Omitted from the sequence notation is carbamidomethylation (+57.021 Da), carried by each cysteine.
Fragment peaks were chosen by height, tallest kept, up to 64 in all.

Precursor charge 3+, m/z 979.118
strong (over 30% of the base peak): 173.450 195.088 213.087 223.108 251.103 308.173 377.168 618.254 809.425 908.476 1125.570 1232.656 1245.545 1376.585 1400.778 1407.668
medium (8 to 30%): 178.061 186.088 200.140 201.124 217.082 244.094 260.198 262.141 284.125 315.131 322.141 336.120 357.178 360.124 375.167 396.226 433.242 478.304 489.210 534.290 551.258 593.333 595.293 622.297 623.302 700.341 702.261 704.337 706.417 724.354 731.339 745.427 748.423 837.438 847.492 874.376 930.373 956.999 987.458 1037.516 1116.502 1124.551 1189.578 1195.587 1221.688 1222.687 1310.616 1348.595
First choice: SYAPYNNELLSEFPDASESDIDFAIK
Confidence: 0.90
Modifications: none | Formula: C132H191N29O47 | Theoretical neutral mass: 2934.3447 Da | Bond coverage: 12 of 25 | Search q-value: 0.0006 | Source protein: Aldehyde dehydrogenase (NAD) family protein (aldA, D5RD92)
Assignments: 223.108 is a2+; 251.103 is b2+; 260.198 is y2+; 284.125 is internal PDA; 322.141 is b3+; 357.178 is internal NEL; 375.167 is internal PYN; 478.304 is y4+; 489.210 is internal PYNN; 593.333 is y5+; 618.254 is internal PYNNE; 704.337 is y13++; 706.417 is y6+; 731.339 is internal PYNNEL; 908.476 is y8+; 1037.516 is y9+; 1124.551 is y10+; 1195.587 is y11+; 1310.616 is y12+; 1407.668 is y13+
Probable co-eluting peptide: GHIQDALFNIVTITTGQK, 2+, precursor 978.53. Ions: 195.088 is b2+; 308.173 is b3+; 433.242 is y4+; 534.290 is y5+; 551.258 is b5+; 622.297 is b6+; 748.423 is y7+; 847.492 is y8+; 1221.688 is y11+

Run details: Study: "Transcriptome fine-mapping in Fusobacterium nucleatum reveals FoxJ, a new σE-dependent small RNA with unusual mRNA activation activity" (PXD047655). In terms of species, the sample is from Fusobacterium nucleatum subsp. nucleatum ATCC 23726. Recorded for this sample: strain: ATCC 23726; material: cells; genome: NZ_CP028109.1. Proteins were cut into peptides with trypsin. Precursors were fragmented using HCD; instrument: Orbitrap Fusion.